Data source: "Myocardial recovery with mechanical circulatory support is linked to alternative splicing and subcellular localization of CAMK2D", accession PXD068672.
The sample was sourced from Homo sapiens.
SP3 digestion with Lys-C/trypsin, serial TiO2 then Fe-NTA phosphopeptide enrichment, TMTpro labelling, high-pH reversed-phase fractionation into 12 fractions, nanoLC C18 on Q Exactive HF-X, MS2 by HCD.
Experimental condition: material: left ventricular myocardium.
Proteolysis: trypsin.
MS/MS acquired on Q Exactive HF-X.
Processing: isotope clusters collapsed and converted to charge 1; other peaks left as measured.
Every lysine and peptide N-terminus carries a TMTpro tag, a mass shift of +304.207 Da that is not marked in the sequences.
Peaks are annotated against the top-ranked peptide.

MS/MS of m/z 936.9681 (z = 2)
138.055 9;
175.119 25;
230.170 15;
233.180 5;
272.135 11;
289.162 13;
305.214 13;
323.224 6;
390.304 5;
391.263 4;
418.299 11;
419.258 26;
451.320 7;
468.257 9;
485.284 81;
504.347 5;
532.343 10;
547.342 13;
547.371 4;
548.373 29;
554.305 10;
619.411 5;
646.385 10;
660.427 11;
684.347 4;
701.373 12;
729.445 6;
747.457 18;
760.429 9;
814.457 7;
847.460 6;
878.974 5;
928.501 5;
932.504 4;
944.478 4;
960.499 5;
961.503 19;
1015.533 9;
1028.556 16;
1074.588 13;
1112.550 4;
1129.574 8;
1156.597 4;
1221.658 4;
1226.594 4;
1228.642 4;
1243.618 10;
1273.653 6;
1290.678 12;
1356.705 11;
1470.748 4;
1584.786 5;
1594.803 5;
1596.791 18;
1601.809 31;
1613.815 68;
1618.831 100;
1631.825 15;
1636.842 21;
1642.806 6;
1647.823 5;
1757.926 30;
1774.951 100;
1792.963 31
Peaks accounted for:
175.119 y1 +R
289.162 y2 +N
485.284 y4 +PV
419.258 b1 +N
532.343 b2 +L
646.385 b3 +N
760.429 b4 +N
847.460 b5 +S
961.503 b6 +N
1074.588 b7 +L
1221.658 b8 +F
1584.786 b11 +S[Phospho]PV
272.135 y2-NH3
468.257 y4-NH3
554.305 y5-H3PO4
701.373 y6-H3PO4
814.457 y7-H3PO4
928.501 y8-H3PO4
1015.533 y9-H3PO4
1129.574 y10-H3PO4
1243.618 y11-H3PO4
1356.705 y12-H3PO4
944.478 b6-NH3
1290.678 b9-H3PO4
391.263 a1
504.347 a2
305.214 whole tag
Best hit: NLNNSNLFS[Phospho]PVNR
Assignment confidence: 99%
Other contenders: n/a
Formula: C71[13C]7H127N22[15N]2O27P | Monoisotopic mass: 1871.9216 Da | Intensity explained: 36% | Organism: Homo sapiens | Measured neutral mass: 1871.922 Da